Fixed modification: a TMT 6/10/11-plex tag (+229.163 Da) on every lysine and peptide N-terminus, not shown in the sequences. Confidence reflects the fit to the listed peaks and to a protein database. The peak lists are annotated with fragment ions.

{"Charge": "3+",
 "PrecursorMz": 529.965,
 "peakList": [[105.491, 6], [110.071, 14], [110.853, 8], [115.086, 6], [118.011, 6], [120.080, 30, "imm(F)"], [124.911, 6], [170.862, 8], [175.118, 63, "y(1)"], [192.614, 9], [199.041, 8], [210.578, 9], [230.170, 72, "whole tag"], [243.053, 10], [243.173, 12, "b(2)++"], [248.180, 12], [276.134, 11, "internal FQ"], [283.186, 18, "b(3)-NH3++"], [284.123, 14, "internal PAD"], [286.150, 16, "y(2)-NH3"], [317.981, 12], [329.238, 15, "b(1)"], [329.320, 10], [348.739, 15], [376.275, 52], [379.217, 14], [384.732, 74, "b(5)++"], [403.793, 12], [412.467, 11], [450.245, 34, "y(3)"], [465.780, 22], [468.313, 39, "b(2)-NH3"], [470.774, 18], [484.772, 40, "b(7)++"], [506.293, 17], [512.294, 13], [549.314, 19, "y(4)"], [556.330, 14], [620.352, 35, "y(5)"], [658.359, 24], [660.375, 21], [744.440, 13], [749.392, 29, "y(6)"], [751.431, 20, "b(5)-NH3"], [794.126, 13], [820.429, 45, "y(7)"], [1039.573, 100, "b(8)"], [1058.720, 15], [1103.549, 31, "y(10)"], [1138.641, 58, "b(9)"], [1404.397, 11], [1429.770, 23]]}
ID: VRPADAEAVFQR
Estimated probability: 99%
Lower-ranked matches: n/a
Elemental formula: C67[13C]4H115N20[15N]O20
Intensity explained: 64%
Bond coverage: 8 of 11
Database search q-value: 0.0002
Measured neutral mass: 1586.873 Da
Stretches of unproven order: P3-D5, F10-Q11

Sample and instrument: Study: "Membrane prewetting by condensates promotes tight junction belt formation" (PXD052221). The sample derives from Canis lupus familiaris. Enzyme: trypsin. The mass spectrometer used for acquisition was Orbitrap Fusion Lumos.